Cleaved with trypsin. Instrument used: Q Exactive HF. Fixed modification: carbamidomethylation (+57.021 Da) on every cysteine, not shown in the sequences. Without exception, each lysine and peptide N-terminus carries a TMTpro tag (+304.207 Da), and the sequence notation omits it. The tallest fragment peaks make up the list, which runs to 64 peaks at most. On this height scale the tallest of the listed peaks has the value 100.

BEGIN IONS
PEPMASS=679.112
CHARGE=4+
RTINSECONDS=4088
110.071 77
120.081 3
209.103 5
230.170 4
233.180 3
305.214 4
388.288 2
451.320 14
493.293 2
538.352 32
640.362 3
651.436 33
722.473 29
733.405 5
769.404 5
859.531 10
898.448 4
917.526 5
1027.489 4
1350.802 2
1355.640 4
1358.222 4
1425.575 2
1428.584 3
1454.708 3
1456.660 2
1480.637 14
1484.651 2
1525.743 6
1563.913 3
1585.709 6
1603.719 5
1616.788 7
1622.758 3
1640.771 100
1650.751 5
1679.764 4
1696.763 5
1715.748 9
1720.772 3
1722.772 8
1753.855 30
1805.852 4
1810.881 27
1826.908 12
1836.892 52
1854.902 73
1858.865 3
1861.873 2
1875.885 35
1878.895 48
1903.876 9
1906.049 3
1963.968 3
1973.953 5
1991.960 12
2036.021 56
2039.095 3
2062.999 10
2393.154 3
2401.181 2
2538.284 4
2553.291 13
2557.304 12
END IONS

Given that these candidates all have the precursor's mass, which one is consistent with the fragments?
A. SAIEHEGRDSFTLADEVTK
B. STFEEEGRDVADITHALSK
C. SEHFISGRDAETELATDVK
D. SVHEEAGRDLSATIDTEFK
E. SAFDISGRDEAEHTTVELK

Answer: B (STFEEEGRDVADITHALSK). How many b and y ions does each candidate match? 3 for A, 18 for B, 1 for C, 1 for D and 1 for E.

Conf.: 0.99
Peak labels:
| m/z | ion |
|---|---|
| 451.320 | y1+ |
| 538.352 | y2+ |
| 651.436 | y3+ |
| 722.473 | y4+ |
| 859.531 | y5+ |
| 493.293 | b2+ |
| 640.362 | b3+ |
| 769.404 | b4+ |
| 898.448 | b5+ |
| 1027.489 | b6+ |
| 1355.640 | b9+ |
| 1454.708 | b10+ |
| 1525.743 | b11+ |
| 1640.771 | b12+ |
| 1753.855 | b13+ |
| 1854.902 | b14+ |
| 1991.960 | b15+ |
| 2062.999 | b16+ |
| 1622.758 | b12-H2O+ |
| 1836.892 | b14-H2O+ |
| 1973.953 | b15-H2O+ |
| 1826.908 | a14+ |
| 1963.968 | a15+ |
| 209.103 | internal HA |
| 110.071 | Imm-H |
| 120.081 | Imm-F |
| 305.214 | intact tag |